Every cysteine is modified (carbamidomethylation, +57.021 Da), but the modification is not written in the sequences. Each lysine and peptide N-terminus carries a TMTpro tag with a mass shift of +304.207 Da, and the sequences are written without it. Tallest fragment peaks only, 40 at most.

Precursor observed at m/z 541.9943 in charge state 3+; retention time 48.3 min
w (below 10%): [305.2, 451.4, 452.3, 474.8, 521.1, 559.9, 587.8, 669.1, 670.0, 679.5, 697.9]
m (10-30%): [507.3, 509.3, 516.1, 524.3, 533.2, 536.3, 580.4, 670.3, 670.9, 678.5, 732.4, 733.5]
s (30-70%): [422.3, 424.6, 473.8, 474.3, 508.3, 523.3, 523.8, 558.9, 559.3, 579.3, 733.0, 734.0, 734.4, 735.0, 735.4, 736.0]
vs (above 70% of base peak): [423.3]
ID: REEVAGVAGK, 40%; RGEVAEVAGK, 30%; anything else, 30%
Observed mass: 1622.961 Da
Fragment ions for the leading candidate: y1 at 451.4, b6 2+ at 474.3, y2 at 508.3, y2 isotope at 509.3, b7 2+ at 523.3, parent-H2O 3+ at 536.3, b8 2+ at 558.9, y3 at 579.3, y3 isotope at 580.4, b9 2+ at 587.8, y4 at 678.5, y4 isotope at 679.5

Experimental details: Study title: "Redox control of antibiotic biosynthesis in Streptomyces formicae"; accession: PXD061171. The sample derives from Streptomyces formicae. The study examines how the formicamycin biosynthetic gene cluster in Streptomyces formicae is regulated by its pathway-specific regulators, including the redox-sensitive MarR-family repressor ForJ. Whole-cell proteomics compared wild type with a forJ deletion mutant grown on solid medium, using TMT16plex multiplexing with high-pH reversed-phase fractionation. Sample details: material: whole-cell biomass; medium: SFM agar; time: 5 days growth. For digestion, trypsin was used. Acquired on Orbitrap Eclipse with CID. MS2 resolution: low (0.5 m/z tolerance).